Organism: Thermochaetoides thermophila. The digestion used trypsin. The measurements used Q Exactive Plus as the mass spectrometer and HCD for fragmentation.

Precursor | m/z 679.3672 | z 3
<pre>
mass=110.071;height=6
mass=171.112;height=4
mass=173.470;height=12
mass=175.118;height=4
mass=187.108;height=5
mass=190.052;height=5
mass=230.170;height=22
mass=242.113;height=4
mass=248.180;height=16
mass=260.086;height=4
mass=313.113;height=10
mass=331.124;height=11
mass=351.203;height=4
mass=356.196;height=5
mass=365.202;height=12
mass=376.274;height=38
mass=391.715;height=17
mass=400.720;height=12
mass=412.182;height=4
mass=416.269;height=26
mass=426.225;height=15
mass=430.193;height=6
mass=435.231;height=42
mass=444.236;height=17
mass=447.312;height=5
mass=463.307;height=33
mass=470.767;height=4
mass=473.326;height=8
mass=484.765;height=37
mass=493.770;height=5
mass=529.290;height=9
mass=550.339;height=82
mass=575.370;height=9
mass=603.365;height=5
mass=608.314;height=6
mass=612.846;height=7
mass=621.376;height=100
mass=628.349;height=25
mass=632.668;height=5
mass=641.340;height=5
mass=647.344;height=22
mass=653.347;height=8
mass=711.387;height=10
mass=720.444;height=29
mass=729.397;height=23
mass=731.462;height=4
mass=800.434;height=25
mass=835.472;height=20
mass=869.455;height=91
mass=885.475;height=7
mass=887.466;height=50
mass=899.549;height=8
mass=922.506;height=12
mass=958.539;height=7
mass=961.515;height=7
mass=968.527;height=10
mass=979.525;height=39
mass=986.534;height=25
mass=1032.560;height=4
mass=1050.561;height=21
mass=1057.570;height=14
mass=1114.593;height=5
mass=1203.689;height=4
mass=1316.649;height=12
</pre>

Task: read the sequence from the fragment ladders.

Neutral mass 2035.080 Da (precursor m/z 679.3672, 3+).

Take water plus a proton (19.018) as the start and read the y series from the C-terminus:
y1 376.274: +357.256 = K(+229.16)
y2 463.307: +87.033 = S
y3 550.339: +87.032 = S
y4 621.376: +71.037 = A
y5 720.444: +99.068 = V
y6 835.472: +115.028 = D
y7 922.506: +87.034 = S
y8 979.525: +57.019 = G
y9 1050.561: +71.036 = A
Interval from the last y ion to the full peptide (MH+): 985.53 = residues not identified by this step

The b ladder begins at 1.007 (a proton) and is read from the N-terminus:
b ion 416.269: +415.262 = a gap that could be W, or S + V, after taking off the terminal +229.16
b ion 628.349: +212.080 = a gap that could be D + P
b ion 729.397: +101.048 = T
b ion 800.434: +71.037 = A
b ion 887.466: +87.032 = S
b ion 986.534: +99.068 = V
b ion 1057.570: +71.036 = A
b ion 1114.593: +57.023 = G
b ion 1316.649: +202.056 = a gap that could be D + S

Combined: <415.262><212.080>TASVAGSDVASSK[+229.1629]. These steps give only the mass of each gap.

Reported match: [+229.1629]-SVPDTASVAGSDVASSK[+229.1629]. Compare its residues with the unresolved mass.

[+229.1629]-SV accounts for the 415.262 gap (calc. 415.263).
PD accounts for the 212.080 gap (calc. 212.080).
Peptide mass: 2035.084 Da (calculated).

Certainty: 99%
Marked peaks: int(VA) at 171.112 | int(SV) at 187.108 | whole tag at 230.170 | int(GSD) at 260.086 | int(AGSD) at 331.124 | y1 at 376.274 | b2 at 416.269 | y2 at 463.307 | y3 at 550.339 | y4-H2O at 603.365 | y4 at 621.376 | b4 at 628.349 | b5-H2O at 711.387 | y5 at 720.444 | b5 at 729.397 | b6 at 800.434 | y6 at 835.472 | b7-H2O at 869.455 | b7 at 887.466 | y7 at 922.506 | a8 at 958.539 | y8-H2O at 961.515 | b8-H2O at 968.527 | y8 at 979.525 | b8 at 986.534 | y9-H2O at 1032.560 | y9 at 1050.561 | b9 at 1057.570 | b10 at 1114.593 | b12 at 1316.649